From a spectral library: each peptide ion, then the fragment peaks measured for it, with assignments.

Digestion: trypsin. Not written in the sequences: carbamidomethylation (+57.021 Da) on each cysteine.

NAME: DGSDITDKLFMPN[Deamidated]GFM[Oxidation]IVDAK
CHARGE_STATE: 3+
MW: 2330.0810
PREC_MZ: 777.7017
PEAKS
104.053 / 31 "immonium M"
120.081 / 100 "immonium F"
129.102 / 71 "y1-H2O"
136.075 / 43
147.112 / 41 "y1"
173.055 / 34 "b2"
175.119 / 26
185.164 / 31 "IV-CO internal"
201.123 / 27 "y2-NH3"
213.159 / 24 "IV internal"
214.414 / 38
218.149 / 84 "y2"
229.118 / 18 "DI internal"
242.076 / 22 "b3-H2O"
333.175 / 22 "y3"
334.138 / 21
357.103 / 26 "b4-H2O"
373.149 / 30
375.113 / 57 "b4"
391.160 / 21
432.243 / 20 "y4"
522.768 / 19 "y10-CH4SO(2+)"
554.769 / 84 "y10(2+)"
685.386 / 36
736.366 / 23
759.406 / 22
827.389 / 18
832.454 / 22 "y8-CH4SO"
891.385 / 39
909.586 / 51
927.440 / 24 "b9-H2O"
945.447 / 49 "b9"
947.474 / 19
950.471 / 22
1011.479 / 32 "y9"
1044.535 / 36 "y10-CH4SO"
1064.550 / 33
1091.553 / 35
1092.524 / 59 "b10"
1108.530 / 75 "y10"
How sure: probable

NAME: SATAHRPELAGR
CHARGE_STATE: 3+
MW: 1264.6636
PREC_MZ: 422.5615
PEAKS
110.072 / 47 "immonium H"
120.081 / 14
129.102 / 55
130.086 / 15
131.082 / 64 "a2"
136.076 / 11
145.097 / 14
147.113 / 22
159.076 / 26 "b2"
175.119 / 18 "y1"
184.108 / 13
195.088 / 8
198.087 / 9
209.103 / 13 "AH internal"
214.889 / 13
239.114 / 24
242.113 / 10 "b3-H2O"
266.125 / 15
277.140 / 9
312.511 / 15
323.146 / 12
336.189 / 8 "y9(3+)"
350.182 / 10
352.198 / 25
363.868 / 13
369.872 / 9 "y10(3+)"
373.200 / 15
394.219 / 12
399.732 / 17 "y7(2+)"
416.261 / 14 "y4"
428.225 / 22
459.749 / 9 "y8-NH3(2+)"
468.262 / 61 "y8(2+)"
503.780 / 73 "y9(2+)"
528.289 / 8
532.291 / 11
545.793 / 9 "y10-NH3(2+)"
554.304 / 100 "y10(2+)"
589.823 / 11 "y11(2+)"
642.356 / 42 "y6"
How sure: confident